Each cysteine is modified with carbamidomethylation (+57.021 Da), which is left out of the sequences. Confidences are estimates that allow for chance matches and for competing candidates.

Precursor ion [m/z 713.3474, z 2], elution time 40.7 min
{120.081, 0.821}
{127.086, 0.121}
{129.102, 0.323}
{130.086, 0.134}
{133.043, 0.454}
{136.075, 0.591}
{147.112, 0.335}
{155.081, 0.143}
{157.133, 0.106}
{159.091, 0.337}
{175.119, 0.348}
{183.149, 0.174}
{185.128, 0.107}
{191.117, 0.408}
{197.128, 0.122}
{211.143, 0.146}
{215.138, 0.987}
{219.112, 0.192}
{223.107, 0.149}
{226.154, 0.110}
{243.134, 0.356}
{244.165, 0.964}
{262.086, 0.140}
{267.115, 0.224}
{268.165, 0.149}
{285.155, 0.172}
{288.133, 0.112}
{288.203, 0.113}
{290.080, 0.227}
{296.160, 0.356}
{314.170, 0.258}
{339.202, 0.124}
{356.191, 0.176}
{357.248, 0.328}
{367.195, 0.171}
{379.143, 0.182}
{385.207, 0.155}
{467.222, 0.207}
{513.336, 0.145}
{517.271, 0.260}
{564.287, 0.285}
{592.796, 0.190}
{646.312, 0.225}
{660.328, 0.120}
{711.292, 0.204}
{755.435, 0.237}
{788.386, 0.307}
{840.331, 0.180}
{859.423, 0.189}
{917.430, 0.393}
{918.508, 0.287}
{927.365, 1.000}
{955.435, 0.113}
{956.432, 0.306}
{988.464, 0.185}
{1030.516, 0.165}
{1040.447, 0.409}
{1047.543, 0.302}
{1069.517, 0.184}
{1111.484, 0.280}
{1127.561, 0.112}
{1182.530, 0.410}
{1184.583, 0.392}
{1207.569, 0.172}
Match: FACEYNQGVLPK
Reliability: 99%
Alternative assignments: nothing close
Mods: only the fixed ones; Elemental formula: C64H96N16O19S; Calculated monoisotopic mass: 1424.6758 Da; Precursor mass error: +3.1 ppm; Cleavages seen: 8 of 11; Protein match: Complement component 1 Q subcomponent-binding protein, mitochondrial-like (LOC116287896, A0A6P8H4V5); Protein positions: 173-184; Neutral mass: 1424.680 Da
Fragment matches: immonium F 120.081; y1-H2O 129.102; y1-NH3 130.086; immonium C(cam) 133.043; immonium Y 136.075; y1 147.112; a2 191.117; b2 219.112; y2-H2O 226.154; y2 244.165; QGV internal 285.155; y3 357.248; b3 379.143; y5 513.336; y7 755.435; y8 918.508; y9-NH3 1030.516; y9 1047.543; b10 1182.530; y10 1207.569

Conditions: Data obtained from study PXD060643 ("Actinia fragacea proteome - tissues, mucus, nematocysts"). The analysed material came from Actinia fragacea. Sample conditions: material: nematocysts; extract: SDT buffer protein extract, trypsin digest. The digesting enzyme was trypsin. MS/MS acquired on Q Exactive HF.